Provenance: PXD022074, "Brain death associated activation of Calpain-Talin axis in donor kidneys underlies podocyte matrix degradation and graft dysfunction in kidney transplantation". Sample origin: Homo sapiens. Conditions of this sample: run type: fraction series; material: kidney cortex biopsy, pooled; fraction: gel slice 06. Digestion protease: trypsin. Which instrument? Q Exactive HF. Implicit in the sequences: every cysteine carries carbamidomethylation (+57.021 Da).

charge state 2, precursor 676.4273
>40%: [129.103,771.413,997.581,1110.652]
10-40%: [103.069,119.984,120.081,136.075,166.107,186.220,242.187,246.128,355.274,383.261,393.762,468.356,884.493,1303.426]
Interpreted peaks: b2 = 242.19, b3 = 355.27, b4 = 468.36, y6 = 771.41, y7 = 884.49, y8 = 997.58, y9 = 1110.65
Candidate: LKLLLPWLEAR
Conf.: 90%
Could also be: nothing close
Elemental formula: C66H110N16O14
Calculated mass: 1350.8387 Da
Precursor mass error: +1.0 ppm
Bond coverage: 4 of 10
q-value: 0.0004
Protein match: Clathrin heavy chain 1 (CLTC, Q00610)
Residues: 855-865
Species: Homo sapiens
Neutral mass: 1350.840 Da